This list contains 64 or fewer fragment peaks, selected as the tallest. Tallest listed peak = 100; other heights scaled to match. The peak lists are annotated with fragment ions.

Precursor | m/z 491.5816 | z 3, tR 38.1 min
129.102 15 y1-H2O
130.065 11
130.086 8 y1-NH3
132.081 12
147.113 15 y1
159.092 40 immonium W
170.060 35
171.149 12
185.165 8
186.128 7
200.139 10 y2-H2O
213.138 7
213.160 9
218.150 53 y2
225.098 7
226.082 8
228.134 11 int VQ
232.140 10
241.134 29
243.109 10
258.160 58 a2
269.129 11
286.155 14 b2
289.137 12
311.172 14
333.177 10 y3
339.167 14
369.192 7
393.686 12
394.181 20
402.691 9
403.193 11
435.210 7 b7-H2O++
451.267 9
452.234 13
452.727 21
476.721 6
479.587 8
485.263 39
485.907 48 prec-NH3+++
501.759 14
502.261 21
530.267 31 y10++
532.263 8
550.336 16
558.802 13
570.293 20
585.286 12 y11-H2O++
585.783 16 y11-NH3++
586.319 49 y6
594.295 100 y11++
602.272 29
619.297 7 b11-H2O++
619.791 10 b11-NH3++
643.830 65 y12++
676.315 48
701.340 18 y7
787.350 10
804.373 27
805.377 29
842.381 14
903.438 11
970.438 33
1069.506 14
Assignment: WVQAMRDPGVDAK 99%
PTMs: none
Formula: C64H101N19O19S
Intensity explained: 47%
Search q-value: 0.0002
Precursor neutral mass: 1471.723 Da
Probably mixed in: QNIIVVQGSYHGR (3+, m/z 490.93): y2 (232.140); b2 (243.109); y4 (532.263); y6 (676.315); y7 (804.373); y8 (903.438)

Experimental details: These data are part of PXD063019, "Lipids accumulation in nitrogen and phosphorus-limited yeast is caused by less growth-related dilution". Organisms in this study: Yarrowia lipolytica and Rhodotorula toruloides. Recorded for this sample: strain: IFO0880; material: cells; method: label-free data-dependent acquisition, Orbitrap Fusion Lumos. Protease for the digest: trypsin. Peptide fragmentation: HCD.